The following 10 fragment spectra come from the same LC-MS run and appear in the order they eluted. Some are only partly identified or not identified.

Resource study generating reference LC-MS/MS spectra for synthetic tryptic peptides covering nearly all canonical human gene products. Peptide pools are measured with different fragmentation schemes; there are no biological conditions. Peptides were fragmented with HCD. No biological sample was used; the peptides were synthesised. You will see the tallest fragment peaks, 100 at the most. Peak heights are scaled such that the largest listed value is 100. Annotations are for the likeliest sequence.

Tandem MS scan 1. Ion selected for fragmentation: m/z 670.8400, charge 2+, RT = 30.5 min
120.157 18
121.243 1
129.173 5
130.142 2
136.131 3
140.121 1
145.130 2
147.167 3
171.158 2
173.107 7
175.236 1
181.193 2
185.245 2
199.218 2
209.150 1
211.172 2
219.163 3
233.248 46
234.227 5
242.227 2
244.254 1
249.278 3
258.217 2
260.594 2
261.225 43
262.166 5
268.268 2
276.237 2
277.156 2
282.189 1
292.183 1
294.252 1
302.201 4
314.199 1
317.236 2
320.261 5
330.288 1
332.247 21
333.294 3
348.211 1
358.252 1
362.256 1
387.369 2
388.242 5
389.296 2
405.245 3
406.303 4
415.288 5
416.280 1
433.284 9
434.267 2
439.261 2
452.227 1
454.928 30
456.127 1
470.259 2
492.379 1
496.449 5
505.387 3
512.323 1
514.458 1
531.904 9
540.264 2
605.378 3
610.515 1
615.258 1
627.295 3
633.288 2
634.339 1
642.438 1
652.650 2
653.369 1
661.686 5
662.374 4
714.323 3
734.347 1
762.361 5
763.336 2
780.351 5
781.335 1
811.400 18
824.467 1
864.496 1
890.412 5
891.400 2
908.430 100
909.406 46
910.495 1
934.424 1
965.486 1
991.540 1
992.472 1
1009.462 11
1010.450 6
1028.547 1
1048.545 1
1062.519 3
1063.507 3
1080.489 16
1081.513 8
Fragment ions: 540.26 (y4); 627.30 (y5); 633.29 (int. PPSSTY); 714.32 (y6); 890.41 (y8-H2O); 891.40 (y8-NH3); 908.43 (y8); 992.47 (y9-NH3); 1062.52 (y10-H2O); 1063.51 (y10-NH3)
Match: LFATPPSSTYEK, 90%
Elemental formula: C62H93N13O20; Calculated monoisotopic mass: 1339.6660 Da

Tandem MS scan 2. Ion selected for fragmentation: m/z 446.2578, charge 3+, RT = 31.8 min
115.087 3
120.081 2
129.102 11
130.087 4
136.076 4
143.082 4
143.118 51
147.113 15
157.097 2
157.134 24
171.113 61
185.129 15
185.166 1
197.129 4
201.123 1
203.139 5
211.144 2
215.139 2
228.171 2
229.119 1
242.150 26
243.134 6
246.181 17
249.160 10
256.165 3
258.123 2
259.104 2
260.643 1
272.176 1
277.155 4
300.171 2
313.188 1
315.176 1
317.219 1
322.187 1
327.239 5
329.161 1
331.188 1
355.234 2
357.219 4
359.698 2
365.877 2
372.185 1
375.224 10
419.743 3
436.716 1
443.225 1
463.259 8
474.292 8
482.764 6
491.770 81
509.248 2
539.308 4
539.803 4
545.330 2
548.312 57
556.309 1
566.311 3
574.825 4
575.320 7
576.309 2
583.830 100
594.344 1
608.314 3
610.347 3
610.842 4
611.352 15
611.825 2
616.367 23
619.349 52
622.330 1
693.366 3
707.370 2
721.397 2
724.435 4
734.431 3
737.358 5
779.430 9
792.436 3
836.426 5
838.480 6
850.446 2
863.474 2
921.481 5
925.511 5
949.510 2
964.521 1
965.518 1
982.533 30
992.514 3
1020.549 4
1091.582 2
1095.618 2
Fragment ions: 115.09 (int. AA-CO); 129.10 (y1-H2O); 130.09 (y1-NH3); 143.08 (int. AA); 143.12 (a2); 147.11 (y1); 157.13 (int. AL-CO); 171.11 (b2); 185.13 (int. AL); 201.12 (int. VE-CO); 228.17 (y2-H2O); 229.12 (int. VE); 242.15 (b3); 246.18 (y2); 256.17 (int. AAL); 259.10 (int. GSN); 313.19 (int. AALG); 327.24 (a4); 355.23 (b4); 365.88 (y10^3); 372.19 (int. LGSN); 375.22 (y3); 419.74 (y7^2); 463.26 (y8^2); 474.29 (y4); 482.76 (y9-H2O^2); 491.77 (y9^2); 539.31 (y10-H2O^2); 539.80 (y10-NH3^2); 548.31 (y10^2); 574.83 (y11-H2O^2); 575.32 (y11-NH3^2); 583.83 (y11^2); 610.35 (y12-H2O^2); 610.84 (y12-NH3^2); 611.35 (y5); 619.35 (y12^2); 724.44 (y6); 838.48 (y7); 863.47 (b9); 925.51 (y8); 964.52 (y9-H2O); 965.52 (y9-H2O iso1); 982.53 (y9); 1091.58 (b11); 1095.62 (y10)
Match: VAALGSNLHVEVK, 99%
Elemental formula: C59H101N17O18; Calculated monoisotopic mass: 1335.7510 Da

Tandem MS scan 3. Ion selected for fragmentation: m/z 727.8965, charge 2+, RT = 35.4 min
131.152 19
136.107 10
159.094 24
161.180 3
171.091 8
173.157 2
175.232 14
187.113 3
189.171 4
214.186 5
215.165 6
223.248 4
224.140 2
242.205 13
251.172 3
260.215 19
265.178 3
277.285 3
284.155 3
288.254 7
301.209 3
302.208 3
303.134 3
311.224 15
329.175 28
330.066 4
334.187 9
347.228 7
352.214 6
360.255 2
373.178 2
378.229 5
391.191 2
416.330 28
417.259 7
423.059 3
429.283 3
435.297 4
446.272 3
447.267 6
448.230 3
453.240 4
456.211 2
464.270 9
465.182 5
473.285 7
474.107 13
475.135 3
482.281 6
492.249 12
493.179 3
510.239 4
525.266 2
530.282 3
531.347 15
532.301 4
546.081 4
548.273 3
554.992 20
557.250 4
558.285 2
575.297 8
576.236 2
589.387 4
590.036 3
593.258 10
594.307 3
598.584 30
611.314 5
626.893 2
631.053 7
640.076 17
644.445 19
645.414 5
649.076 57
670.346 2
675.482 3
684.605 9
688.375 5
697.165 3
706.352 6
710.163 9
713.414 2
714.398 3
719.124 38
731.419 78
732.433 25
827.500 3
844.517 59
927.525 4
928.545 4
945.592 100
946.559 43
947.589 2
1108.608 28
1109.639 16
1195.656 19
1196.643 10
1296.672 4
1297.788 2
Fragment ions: 473.29 (y8^2); 575.30 (b11-H2O^2); 593.26 (b6-H2O); 706.35 (b7-H2O); 827.50 (y7-NH3); 844.52 (y7); 928.55 (y8-NH3); 945.59 (y8); 1195.66 (y10)
Match: SATSYTLSLDKLR, 80%

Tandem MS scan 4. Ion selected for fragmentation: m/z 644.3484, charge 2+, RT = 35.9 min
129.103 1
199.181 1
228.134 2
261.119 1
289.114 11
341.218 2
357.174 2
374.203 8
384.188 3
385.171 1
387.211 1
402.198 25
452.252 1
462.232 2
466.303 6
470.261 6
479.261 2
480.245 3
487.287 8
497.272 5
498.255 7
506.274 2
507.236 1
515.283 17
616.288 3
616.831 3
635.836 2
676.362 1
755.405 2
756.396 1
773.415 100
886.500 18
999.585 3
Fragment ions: 129.10 (y1-H2O); 228.13 (int. NL); 261.12 (a3); 289.11 (b3); 341.22 (int. NLL); 374.20 (a4); 384.19 (b4-H2O); 385.17 (b4-NH3); 387.21 (y8^2); 402.20 (b4); 462.23 (y5); 487.29 (a5); 497.27 (b5-H2O); 498.26 (b5-NH3); 515.28 (b5); 635.84 (precursor-NH3^2); 676.36 (y7); 755.41 (y8-H2O); 756.40 (y8-NH3); 773.42 (y8); 886.50 (y9); 999.59 (y10)
Match: SSNLLPTLNSGGK, 90%
Elemental formula: C54H94N16O20; Calculated monoisotopic mass: 1286.6830 Da

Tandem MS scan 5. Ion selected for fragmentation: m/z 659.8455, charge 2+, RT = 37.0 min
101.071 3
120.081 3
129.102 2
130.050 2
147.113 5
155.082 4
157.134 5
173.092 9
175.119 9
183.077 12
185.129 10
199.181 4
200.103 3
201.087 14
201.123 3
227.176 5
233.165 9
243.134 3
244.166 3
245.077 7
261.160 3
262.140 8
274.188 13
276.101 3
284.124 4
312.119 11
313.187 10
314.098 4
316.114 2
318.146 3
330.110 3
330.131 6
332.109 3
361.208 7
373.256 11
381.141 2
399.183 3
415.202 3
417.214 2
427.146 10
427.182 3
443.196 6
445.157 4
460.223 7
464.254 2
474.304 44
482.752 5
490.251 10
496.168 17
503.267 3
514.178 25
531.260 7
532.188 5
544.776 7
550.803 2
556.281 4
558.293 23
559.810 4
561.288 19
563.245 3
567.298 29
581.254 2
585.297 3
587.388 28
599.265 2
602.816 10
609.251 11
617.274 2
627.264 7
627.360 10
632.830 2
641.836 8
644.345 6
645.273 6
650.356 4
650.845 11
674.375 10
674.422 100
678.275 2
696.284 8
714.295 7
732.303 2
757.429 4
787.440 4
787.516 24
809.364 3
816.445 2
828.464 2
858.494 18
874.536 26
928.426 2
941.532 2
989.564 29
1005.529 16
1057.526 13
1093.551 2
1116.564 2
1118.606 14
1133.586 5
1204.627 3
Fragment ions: 173.09 (a2); 175.12 (y1); 183.08 (b2-H2O); 201.09 (b2); 201.12 (int. SL); 245.08 (int. ED); 274.19 (y2); 312.12 (b3-H2O); 314.10 (int. EDS-H2O); 316.11 (int. AED); 330.13 (b3); 332.11 (int. EDS); 373.26 (y3); 427.15 (b4-H2O); 445.16 (b4); 474.30 (y4); 514.18 (b5-H2O); 532.19 (b5); 550.80 (y10-H2O^2); 559.81 (y10^2); 587.39 (y5); 617.27 (a6); 627.26 (b6-H2O); 645.27 (b6); 650.85 (precursor-H2O^2); 674.42 (y6); 714.30 (b7-H2O); 732.30 (b7); 874.54 (y8); 928.43 (b9-H2O); 989.56 (y9); 1118.61 (y10)
Match: EAEDSLSITVVR, 99%
Elemental formula: C55H95N15O22; Calculated monoisotopic mass: 1317.6776 Da

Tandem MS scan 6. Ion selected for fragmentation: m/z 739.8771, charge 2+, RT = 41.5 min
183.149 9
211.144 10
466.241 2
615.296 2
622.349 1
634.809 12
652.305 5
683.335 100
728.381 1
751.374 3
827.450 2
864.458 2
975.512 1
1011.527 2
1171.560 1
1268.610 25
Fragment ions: 183.15 (a2); 211.14 (b2); 466.24 (y4); 615.30 (b5); 634.81 (y11^2); 652.31 (y6); 683.34 (y12^2); 728.38 (b6); 751.37 (y7); 827.45 (b7); 864.46 (y8); 1011.53 (y9); 1171.56 (y10); 1268.61 (y11)
Match: IPPC(cam)FLVGEGAYR, 99%
Elemental formula: C68H103N17O18S; Calculated monoisotopic mass: 1477.7388 Da

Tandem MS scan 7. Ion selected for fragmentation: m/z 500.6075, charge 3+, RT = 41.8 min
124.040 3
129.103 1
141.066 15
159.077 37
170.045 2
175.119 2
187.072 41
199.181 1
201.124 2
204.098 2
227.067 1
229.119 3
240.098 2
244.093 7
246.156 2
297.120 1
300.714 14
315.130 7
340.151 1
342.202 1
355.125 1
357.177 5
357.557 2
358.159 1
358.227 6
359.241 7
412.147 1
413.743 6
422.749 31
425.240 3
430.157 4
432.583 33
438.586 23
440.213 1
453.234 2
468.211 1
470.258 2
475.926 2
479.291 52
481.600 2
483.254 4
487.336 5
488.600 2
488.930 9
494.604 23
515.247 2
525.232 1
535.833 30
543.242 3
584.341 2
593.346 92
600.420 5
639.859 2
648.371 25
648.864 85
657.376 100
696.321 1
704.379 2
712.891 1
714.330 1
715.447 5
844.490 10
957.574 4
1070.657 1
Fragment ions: 159.08 (a2); 175.12 (y1); 187.07 (b2); 201.12 (int. DL-CO); 229.12 (int. DL); 244.09 (int. QD); 246.16 (y2); 297.12 (b3-H2O); 300.71 (y5^2); 315.13 (b3); 340.15 (int. IED-H2O); 342.20 (int. DLI); 357.18 (int. QDL); 358.16 (int. IED); 358.23 (y6^2); 359.24 (y3); 412.15 (b4-H2O); 413.74 (y7-H2O^2); 422.75 (y7^2); 430.16 (b4); 438.59 (y11^3); 470.26 (int. QDLI); 479.29 (y8^2); 481.60 (y12^3); 487.34 (y4); 494.60 (precursor-H2O^3); 515.25 (a5); 525.23 (b5-H2O); 535.83 (y9^2); 543.24 (b5); 584.34 (y10-H2O^2); 593.35 (y10^2); 600.42 (y5); 648.37 (y11-H2O^2); 648.86 (y11-NH3^2); 657.38 (y11^2); 712.89 (y12-H2O^2); 715.45 (y6); 844.49 (y7); 957.57 (y8); 1070.66 (y9)
Match: GEQDLIEDLKLAR, 99%
Elemental formula: C64H110N18O23; Calculated monoisotopic mass: 1498.7991 Da

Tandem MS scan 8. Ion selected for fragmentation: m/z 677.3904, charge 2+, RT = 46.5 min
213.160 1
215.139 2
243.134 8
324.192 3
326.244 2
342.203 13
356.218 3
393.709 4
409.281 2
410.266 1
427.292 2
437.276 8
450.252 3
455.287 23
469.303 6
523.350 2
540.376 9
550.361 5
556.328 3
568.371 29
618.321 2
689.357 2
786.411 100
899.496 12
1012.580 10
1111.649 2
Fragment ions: 213.16 (int. LV); 215.14 (a2); 243.13 (b2); 324.19 (b3-H2O); 326.24 (int. LVL); 342.20 (b3); 393.71 (y8^2); 427.29 (a4); 437.28 (b4-H2O); 450.25 (y9^2); 455.29 (b4); 540.38 (a5); 550.36 (b5-H2O); 556.33 (y11^2); 568.37 (b5); 618.32 (y6); 689.36 (y7); 786.41 (y8); 899.50 (y9); 1012.58 (y10); 1111.65 (y11)
Match: ELVLLPAGADSLR, 99%
Elemental formula: C60H104N16O19; Calculated monoisotopic mass: 1352.7664 Da

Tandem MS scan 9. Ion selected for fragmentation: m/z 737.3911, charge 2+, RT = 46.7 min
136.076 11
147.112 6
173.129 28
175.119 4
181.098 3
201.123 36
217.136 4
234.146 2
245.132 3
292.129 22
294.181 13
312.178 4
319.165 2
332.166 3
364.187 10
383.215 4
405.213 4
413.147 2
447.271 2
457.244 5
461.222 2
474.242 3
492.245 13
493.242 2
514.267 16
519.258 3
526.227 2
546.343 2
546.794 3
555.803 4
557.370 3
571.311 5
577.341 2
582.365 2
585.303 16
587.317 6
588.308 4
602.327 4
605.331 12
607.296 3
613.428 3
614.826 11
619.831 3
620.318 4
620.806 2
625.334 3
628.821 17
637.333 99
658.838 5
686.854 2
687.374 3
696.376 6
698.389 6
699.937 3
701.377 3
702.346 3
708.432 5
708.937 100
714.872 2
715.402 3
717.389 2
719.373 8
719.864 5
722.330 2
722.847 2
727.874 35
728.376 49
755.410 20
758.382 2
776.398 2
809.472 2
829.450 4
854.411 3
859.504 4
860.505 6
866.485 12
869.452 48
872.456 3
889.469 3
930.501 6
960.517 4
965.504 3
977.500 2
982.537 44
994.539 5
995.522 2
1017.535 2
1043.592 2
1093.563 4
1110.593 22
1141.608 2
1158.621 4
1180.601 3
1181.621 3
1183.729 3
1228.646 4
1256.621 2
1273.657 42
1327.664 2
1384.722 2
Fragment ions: 136.08 (Imm-Y); 147.11 (y1); 173.13 (a2); 201.12 (b2); 292.13 (int. YQ); 294.18 (y2); 364.19 (b3); 405.21 (int. YQL); 457.24 (y3); 492.25 (b4); 514.27 (y4); 519.26 (int. YQLN); 555.80 (y10^2); 585.30 (y5); 587.32 (b5-H2O); 588.31 (b5-NH3); 605.33 (b5); 628.82 (y11-NH3^2); 637.33 (y11^2); 698.39 (y6); 702.35 (b6-NH3); 719.37 (b6); 755.41 (y7); 758.38 (b7-H2O); 776.40 (b7); 869.45 (y8); 872.46 (b8-NH3); 960.52 (b9); 965.50 (y9-NH3); 982.54 (y9); 1017.54 (b10); 1093.56 (y10-NH3); 1110.59 (y10); 1180.60 (b11); 1256.62 (y11-NH3); 1273.66 (y11); 1327.66 (b12)
Match: TVYQLNGLAGYFK, 99%
Elemental formula: C70H104N16O19; Calculated monoisotopic mass: 1472.7664 Da

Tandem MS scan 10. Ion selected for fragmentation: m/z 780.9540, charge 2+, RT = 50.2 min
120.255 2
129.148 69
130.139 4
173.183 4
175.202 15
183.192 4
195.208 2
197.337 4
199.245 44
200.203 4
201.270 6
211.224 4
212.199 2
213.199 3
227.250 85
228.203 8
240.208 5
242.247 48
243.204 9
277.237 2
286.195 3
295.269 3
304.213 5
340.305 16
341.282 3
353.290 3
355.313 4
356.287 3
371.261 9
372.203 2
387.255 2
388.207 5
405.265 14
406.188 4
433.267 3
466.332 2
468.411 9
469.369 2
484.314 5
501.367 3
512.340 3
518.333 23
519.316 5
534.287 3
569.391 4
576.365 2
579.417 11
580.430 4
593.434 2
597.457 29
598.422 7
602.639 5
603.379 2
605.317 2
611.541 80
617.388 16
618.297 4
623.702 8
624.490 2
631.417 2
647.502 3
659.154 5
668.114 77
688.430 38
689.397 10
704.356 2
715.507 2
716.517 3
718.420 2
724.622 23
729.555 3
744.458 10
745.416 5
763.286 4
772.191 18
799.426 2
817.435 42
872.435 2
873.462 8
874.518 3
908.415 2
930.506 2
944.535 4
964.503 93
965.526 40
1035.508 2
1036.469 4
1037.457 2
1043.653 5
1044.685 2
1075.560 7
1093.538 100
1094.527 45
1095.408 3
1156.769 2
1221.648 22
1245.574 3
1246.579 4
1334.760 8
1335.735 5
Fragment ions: 744.46 (b6); 799.43 (y7-H2O); 817.44 (y7); 944.54 (b8); 964.50 (y8); 1093.54 (y9); 1221.65 (y10)
Match: LLLKEFEAVLTER, 90%
Elemental formula: C72H121N17O21; Calculated monoisotopic mass: 1559.8923 Da